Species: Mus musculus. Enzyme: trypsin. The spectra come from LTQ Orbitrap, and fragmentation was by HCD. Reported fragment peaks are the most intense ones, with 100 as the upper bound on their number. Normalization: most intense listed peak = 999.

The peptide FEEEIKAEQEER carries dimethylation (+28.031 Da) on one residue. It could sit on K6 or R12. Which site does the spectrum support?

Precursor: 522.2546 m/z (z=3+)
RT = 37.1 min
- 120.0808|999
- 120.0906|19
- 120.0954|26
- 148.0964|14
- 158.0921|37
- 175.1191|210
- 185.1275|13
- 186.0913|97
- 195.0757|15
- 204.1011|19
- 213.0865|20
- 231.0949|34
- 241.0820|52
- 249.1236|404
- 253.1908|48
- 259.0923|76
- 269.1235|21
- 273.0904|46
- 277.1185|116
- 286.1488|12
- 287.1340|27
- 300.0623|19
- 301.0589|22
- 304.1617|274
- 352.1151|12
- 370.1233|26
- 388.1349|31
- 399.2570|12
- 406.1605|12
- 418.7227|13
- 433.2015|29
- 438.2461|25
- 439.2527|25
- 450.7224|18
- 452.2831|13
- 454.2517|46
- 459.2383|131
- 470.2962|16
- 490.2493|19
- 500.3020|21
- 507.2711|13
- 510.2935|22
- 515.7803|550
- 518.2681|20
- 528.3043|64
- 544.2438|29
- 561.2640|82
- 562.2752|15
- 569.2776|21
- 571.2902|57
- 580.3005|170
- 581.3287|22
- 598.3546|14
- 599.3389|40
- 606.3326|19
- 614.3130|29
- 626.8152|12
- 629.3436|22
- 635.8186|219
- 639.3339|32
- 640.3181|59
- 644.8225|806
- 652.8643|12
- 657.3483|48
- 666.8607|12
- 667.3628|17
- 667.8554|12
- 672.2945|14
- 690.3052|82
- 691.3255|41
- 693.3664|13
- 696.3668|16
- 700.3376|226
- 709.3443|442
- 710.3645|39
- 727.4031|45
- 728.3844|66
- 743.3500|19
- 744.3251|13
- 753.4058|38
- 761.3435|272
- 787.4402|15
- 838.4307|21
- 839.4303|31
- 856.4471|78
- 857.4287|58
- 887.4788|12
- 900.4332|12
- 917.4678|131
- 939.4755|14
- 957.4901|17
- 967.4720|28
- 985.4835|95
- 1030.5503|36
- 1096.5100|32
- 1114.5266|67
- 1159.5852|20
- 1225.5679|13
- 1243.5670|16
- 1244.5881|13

The site turns out to be K6: FEEEIK[Dimethyl]AEQEER. It is K6, and not R12, that fits y1 at 175.1191, y2 at 304.1617 and y6 at 761.3435.

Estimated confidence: 90%
Annotated peaks: 175.1191 -> y1; 304.1617 -> y2; 433.2015 -> y3; 561.2640 -> y4; 690.3052 -> y5; 761.3435 -> y6; 917.4678 -> y7; 459.2383 -> y7^2; 1030.5503 -> y8; 515.7803 -> y8^2; 1159.5852 -> y9; 580.3005 -> y9^2; 644.8225 -> y10^2; 709.3443 -> y11^2; 277.1185 -> b2; 406.1605 -> b3; 158.0921 -> y1-17; 286.1488 -> y2-18; 287.1340 -> y2-17; 672.2945 -> y5-18; 450.7224 -> y7-17^2; 507.2711 -> y8-17^2; 571.2902 -> y9-18^2; 635.8186 -> y10-18^2; 700.3376 -> y11-18^2; 249.1236 -> a2; 241.0820 -> internal EE-18; 259.0923 -> internal EE; 370.1233 -> internal EEE-18; 388.1349 -> internal EEE; 399.2570 -> internal EIK[Dimethyl]; 470.2962 -> internal EIK[Dimethyl]A; 528.3043 -> internal EEIK[Dimethyl]; 120.0808 -> immonium F